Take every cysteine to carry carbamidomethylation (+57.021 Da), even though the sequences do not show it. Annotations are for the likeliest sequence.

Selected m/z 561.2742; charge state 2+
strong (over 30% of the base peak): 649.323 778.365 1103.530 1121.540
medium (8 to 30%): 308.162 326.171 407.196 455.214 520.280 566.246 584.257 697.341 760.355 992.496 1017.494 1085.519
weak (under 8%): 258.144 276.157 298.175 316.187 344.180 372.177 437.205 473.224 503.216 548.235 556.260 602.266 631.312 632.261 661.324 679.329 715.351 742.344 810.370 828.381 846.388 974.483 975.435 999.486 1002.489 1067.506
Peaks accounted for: 276.157 (y2 +EK); 407.196 (y3 +M); 520.280 (y4 +L); 649.323 (y5 +E); 778.365 (y6 +E); 992.496 (y7 +K(hib)); 344.180 (b2 +EK(hib)); 473.224 (b3 +E); 602.266 (b4 +E); 715.351 (b5 +L); 846.388 (b6 +M); 975.435 (b7 +E); 258.144 (y2-H2O); 631.312 (y5-H2O); 760.355 (y6-H2O); 974.483 (y7-H2O); 326.171 (b2-H2O); 455.214 (b3-H2O); 584.257 (b4-H2O); 697.341 (b5-H2O); 828.381 (b6-H2O); 316.187 (a2); 1121.540 (p); 372.177 (internal EEL); 503.216 (internal EELM)
First choice: EK(hib)EELMEK
Reliability: fairly high, 90%
Other possibilities: none in contention
Modified residues: hydroxyisobutyrylation on K2 | Elemental formula: C47H80N10O19S | Theoretical neutral mass: 1120.5322 Da | Explained intensity: 75% | Protein match: Moesin (Msn, P26041) | Protein's organism: Mus musculus | Neutral mass: 1120.534 Da

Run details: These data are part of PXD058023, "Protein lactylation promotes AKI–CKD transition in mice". Sample source (organism): Mus musculus. The sample: material: kidney. Protein cleavage by trypsin. Tandem mass spectra were obtained on timsTOF Pro. Fragment peaks have been charge-reduced to 1+ wherever their charge could be determined.